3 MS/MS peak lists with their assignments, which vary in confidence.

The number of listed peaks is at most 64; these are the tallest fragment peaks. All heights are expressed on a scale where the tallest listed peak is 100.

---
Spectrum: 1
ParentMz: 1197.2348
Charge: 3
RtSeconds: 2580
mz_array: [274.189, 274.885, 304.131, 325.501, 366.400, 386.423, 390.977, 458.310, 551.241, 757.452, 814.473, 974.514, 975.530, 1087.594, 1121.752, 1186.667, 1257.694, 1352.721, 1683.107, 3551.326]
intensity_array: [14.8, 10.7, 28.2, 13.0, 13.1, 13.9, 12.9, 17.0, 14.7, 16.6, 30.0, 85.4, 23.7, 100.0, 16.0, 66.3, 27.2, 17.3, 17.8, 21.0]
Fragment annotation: [(1087.594, "y10"), (974.514, "y9"), (1186.667, "y11"), (814.473, "y8"), (304.131, "b3"), (1257.694, "y12"), (458.310, "y4"), (757.452, "y7"), (274.189, "y2")]
Putative peptide: M[Oxidation]GVLETSFKEEC[Carbamidomethyl]ESDLFGEQAVLC[Carbamidomethyl]GGLEAIVR
P(correct): 90%

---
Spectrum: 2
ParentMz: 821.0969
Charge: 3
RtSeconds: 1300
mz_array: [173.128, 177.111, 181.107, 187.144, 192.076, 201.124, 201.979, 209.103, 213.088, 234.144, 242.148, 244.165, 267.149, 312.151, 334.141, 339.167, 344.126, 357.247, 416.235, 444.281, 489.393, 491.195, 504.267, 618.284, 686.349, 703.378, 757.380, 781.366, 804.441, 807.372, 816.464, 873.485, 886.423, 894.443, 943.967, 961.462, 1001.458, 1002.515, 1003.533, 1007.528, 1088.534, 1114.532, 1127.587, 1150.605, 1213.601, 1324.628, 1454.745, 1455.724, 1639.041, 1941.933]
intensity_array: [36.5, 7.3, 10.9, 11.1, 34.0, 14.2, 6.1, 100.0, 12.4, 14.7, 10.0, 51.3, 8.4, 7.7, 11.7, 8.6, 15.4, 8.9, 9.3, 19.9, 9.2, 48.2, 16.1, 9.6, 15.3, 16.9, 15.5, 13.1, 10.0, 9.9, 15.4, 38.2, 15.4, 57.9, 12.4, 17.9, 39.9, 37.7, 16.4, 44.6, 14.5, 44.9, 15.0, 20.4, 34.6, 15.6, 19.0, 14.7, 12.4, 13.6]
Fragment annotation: [(209.103, "b2"), (894.443, "b8"), (1114.532, "y10"), (1007.528, "b9"), (1001.458, "y9"), (1213.601, "y11"), (1454.745, "y13"), (504.267, "b9(2+)"), (1324.628, "y12-NH3"), (757.380, "y7"), (886.423, "y8"), (686.349, "int. PDVFNL"), (234.144, "y2"), (781.366, "b7"), (213.088, "int. PD"), (181.107, "a2"), (242.148, "int. LQ")]
Putative peptide: AHPDVFNLLLQVLDEGHLTDSK
P(correct): 90%

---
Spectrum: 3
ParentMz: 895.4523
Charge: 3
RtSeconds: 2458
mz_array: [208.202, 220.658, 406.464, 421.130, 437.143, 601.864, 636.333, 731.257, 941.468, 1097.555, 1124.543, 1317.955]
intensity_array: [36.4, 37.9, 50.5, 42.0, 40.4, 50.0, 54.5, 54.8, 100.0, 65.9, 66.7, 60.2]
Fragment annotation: [(941.468, "y8"), (1097.555, "y10"), (636.333, "y5")]
Putative peptide: LPDYVIAC[Carbamidomethyl]VGGGSNAIGVFSAFLNDK
P(correct): 60%
Not ruled out: something else (40%)

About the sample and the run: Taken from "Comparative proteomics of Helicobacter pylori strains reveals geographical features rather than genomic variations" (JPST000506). enzyme=trypsin.